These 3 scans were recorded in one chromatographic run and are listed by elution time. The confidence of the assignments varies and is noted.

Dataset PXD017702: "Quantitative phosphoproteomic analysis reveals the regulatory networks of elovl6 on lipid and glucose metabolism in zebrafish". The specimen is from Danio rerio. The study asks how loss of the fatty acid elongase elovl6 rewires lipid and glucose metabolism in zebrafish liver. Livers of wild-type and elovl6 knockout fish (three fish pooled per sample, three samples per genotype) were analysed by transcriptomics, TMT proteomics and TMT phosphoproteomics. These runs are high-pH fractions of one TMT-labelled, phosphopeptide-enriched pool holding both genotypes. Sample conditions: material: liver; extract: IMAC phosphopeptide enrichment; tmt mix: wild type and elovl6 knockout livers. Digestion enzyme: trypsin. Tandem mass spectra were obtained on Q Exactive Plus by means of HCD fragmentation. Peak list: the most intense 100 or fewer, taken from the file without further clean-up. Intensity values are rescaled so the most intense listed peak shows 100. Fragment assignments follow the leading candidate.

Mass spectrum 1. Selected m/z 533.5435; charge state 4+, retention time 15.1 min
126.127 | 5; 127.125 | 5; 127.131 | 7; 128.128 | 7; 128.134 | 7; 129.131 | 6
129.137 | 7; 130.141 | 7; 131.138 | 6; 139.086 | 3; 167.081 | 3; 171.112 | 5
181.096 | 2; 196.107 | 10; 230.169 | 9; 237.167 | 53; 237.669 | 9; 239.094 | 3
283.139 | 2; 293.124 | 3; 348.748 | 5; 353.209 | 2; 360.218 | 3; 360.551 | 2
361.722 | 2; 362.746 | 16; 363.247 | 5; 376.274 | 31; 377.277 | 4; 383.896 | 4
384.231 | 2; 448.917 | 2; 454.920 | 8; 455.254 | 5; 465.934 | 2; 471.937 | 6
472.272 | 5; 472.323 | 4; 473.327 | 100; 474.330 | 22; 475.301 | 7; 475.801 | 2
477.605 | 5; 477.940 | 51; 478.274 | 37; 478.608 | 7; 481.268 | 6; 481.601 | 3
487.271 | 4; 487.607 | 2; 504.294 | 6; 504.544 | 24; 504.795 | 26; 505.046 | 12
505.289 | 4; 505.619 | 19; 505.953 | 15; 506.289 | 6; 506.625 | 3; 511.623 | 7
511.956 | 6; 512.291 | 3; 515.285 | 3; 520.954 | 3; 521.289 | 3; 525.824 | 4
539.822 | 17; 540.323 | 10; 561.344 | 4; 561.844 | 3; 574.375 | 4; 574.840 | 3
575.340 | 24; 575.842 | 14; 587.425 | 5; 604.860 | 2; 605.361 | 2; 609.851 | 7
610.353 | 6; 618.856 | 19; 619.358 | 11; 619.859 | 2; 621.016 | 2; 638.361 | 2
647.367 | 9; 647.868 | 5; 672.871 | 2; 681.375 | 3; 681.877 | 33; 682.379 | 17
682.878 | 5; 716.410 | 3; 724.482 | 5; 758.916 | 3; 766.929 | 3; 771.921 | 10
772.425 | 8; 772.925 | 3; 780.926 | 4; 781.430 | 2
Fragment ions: y1 +K[TMT6plex] at 376.274, y2 +P at 473.327, y2^2 at 237.167, y3 +T at 574.375, b1 +[TMT6plex]-K[TMT6plex] at 587.425, b2 +H at 724.482, b2^2 at 362.746, b4^2 +PQ at 475.301, b5^2 +E at 539.822, b5^3 at 360.218, b6^2 +A at 575.340, b6^3 at 383.896, b7^2 +S at 618.856, b8^2 +G at 647.367, b7-18^2 at 609.851, b8-18^2 at 638.361, b9-98^2 at 681.877, b11-98^2 at 780.926, intact tag at 230.169, reporter at 126.127, reporter at 127.125, reporter at 127.131, reporter at 128.128, reporter at 128.134, reporter at 129.131, reporter at 129.137, reporter at 130.141, reporter at 131.138, y2^2+i at 237.669, b5^3+i at 360.551, b2^2+i at 363.247, y1+i at 377.277, b6^3+i at 384.231, y2+i at 474.330, b4^2+i at 475.801, b5^2+i at 540.323, b6^2+i at 575.842, b7-18^2+i at 610.353, b7^2+i at 619.358, b7^2+2i at 619.859, b8^2+i at 647.868, b9-98^2+i at 682.379, b9-98^2+2i at 682.878, b11-98^2+i at 781.430
ID: [TMT6plex]-K[TMT6plex]HPQEASGS[Phospho]PTPK[TMT6plex] (confidence 90%); [TMT6plex]-K[TMT6plex]HPQEAS[Phospho]GSPTPK[TMT6plex] (confidence 5%)
Localization is not certain.
Mods: a TMT 6/10/11-plex tag on the N-terminus, a TMT 6/10/11-plex tag on K1, phosphorylation on S9 and a TMT 6/10/11-plex tag on K13
Molecular formula: C82[13C]12H155N21[15N]3O29P

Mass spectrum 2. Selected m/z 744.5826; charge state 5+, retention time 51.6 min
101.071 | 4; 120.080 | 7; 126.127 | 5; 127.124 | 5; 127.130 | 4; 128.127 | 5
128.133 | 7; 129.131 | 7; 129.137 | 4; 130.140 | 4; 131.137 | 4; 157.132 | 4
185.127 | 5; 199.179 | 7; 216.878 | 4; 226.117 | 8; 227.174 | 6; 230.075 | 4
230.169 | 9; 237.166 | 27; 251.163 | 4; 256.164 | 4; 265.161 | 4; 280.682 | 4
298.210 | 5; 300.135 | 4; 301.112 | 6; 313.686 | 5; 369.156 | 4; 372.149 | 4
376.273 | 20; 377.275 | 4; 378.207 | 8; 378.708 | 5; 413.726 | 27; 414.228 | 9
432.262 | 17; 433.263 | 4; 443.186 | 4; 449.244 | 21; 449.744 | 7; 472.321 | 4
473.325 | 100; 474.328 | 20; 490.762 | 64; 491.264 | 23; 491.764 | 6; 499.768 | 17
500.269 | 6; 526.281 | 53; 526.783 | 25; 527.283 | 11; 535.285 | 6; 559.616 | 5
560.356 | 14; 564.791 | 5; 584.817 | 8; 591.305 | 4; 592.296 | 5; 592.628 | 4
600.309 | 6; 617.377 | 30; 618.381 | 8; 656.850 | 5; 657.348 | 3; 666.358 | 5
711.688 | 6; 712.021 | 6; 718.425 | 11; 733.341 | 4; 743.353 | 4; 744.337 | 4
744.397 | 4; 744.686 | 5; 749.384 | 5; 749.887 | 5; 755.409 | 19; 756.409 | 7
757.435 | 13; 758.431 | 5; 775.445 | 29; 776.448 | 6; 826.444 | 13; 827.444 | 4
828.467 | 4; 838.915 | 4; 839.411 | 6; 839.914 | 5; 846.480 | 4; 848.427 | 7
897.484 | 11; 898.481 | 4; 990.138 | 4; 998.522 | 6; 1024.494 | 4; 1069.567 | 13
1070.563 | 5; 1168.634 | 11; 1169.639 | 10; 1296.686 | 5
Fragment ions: y1 +K[TMT6plex] at 376.273, y2 +P at 473.325, y2^2 at 237.166, y3 +S at 560.356, y3^2 at 280.682, y4 +G at 617.377, y5 +T at 718.425, y6 +G at 775.445, y7 +A at 846.480, b2 +[TMT6plex]-TT at 432.262, b5 +PPE at 755.409, b6 +A at 826.444, b7 +A at 897.484, b8 +T at 998.522, b9 +A at 1069.567, b10 +V at 1168.634, b11 +Q at 1296.686, y6-18 at 757.435, y7-18 at 828.467, y10-18^2 at 564.791, y11-18^2 at 600.309, y12-18^2 at 656.850, internal AL-28 at 157.132, internal AL at 185.127, internal LI-28 at 199.179, internal LI at 227.174, internal DN at 230.075, internal AAL at 256.164, internal ALI at 298.210, internal PMA at 300.135, internal ADN at 301.112, internal AADN at 372.149, imm Q at 101.071, intact tag at 230.169, reporter at 126.127, reporter at 127.124, reporter at 127.130, reporter at 128.127, reporter at 128.133, reporter at 129.131, reporter at 129.137, reporter at 130.140, reporter at 131.137, y1+i at 377.275, b2+i at 433.263, y2+i at 474.328, y4+i at 618.381, y12-18^2+i at 657.348, b5+i at 756.409, y6-18+i at 758.431, y6+i at 776.448, b6+i at 827.444, b7+i at 898.481, b9+i at 1070.563, b10+i at 1169.639
ID: [TMT6plex]-TTPPEAATAVQNSQS[Phospho]PMAALILAADNAGTGSPK[TMT6plex] (confidence 95%)
Mods: a TMT 6/10/11-plex tag on the N-terminus, phosphorylation on S15 and a TMT 6/10/11-plex tag on K33
Molecular formula: C150[13C]8H263N40[15N]2O56PS

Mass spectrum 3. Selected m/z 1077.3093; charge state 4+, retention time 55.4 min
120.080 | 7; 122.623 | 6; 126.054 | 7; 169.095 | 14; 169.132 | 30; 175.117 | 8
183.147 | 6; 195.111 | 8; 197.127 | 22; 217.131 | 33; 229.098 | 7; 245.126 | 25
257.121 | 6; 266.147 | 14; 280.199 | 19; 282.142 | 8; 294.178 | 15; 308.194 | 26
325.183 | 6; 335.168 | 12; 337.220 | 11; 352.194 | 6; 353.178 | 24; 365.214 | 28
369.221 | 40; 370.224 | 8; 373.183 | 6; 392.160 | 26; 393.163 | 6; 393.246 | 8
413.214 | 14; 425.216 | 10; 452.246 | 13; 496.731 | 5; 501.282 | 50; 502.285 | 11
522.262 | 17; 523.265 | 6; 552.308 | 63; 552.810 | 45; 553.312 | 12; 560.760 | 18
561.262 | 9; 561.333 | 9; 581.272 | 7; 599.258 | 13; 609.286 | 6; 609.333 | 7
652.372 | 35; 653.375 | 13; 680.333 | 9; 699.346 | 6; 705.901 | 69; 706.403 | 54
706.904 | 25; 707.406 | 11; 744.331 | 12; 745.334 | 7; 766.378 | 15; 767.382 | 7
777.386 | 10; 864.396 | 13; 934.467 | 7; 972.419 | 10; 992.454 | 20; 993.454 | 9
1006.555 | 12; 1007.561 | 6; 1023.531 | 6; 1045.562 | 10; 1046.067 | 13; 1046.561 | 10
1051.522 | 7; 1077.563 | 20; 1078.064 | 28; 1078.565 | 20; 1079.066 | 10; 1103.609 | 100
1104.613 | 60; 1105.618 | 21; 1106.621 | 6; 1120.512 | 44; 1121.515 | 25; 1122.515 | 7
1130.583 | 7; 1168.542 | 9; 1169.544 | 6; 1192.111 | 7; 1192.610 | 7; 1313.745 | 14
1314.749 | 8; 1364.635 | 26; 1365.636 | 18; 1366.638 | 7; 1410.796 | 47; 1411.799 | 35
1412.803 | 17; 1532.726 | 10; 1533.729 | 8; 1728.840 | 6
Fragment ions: y1 +R at 175.117, y3 +PP at 369.221, y6 +PSV at 652.372, y10 at 1006.555, y11 +P at 1103.609, y11^2 at 552.308, y13 +PI at 1313.745, y14 +P at 1410.796, y14^2 at 705.901, b3 +[TMT6plex]-TST[Phospho] at 599.258, b6 +PPA at 864.396, b7 +Q at 992.454, b8 +Q at 1120.512, b10 +PF at 1364.635, b12 +PA at 1532.726, b14 +PV at 1728.840, y3-17 at 352.194, b3-98 at 501.282, internal PA at 169.095, internal PV-28 at 169.132, internal PP at 195.111, internal PV at 197.127, internal PF-28 at 217.131, internal PM at 229.098, internal PF at 245.126, internal QQ at 257.121, internal PPA at 266.147, internal PPS at 282.142, internal PVP at 294.178, internal PPI at 308.194, internal PPSA at 353.178, internal PAPV at 365.214, internal QPF at 373.183, internal PFM[Oxidation] at 392.160, internal PVPV at 393.246, internal PFPA at 413.214, internal PVPM at 425.216, internal PPSAV at 452.246, internal PPAQQ at 522.262, internal PAPVPV at 561.333, internal PMPPSA at 581.272, internal PFPAPV at 609.333, internal PFM[Oxidation]PPI at 699.346, imm F at 120.080, y3+i at 370.224, internal PFM[Oxidation]+i at 393.163, b3-98+i at 502.285, internal PPAQQ+i at 523.265, y11^2+i at 552.810, y11^2+2i at 553.312, y6+i at 653.375, y14^2+i at 706.403, y14^2+2i at 706.904, y14^2+3i at 707.406, b7+i at 993.454, y10+i at 1007.561, y11+i at 1104.613, y11+2i at 1105.618, y11+3i at 1106.621, b8+i at 1121.515, b8+2i at 1122.515, y13+i at 1314.749, b10+i at 1365.636, b10+2i at 1366.638, y14+i at 1411.799, y14+2i at 1412.803, b12+i at 1533.729
ID: [TMT6plex]-TST[Phospho]PPAQQPFPAPVPVPMPPSAPFM[Oxidation]PPIPPSAVPSVPPR (confidence 50%); [TMT6plex]-TST[Phospho]PPAQQPFPAPVPVPM[Oxidation]PPSAPFMPPIPPSAVPSVPPR (confidence 35%)
Localization is not certain.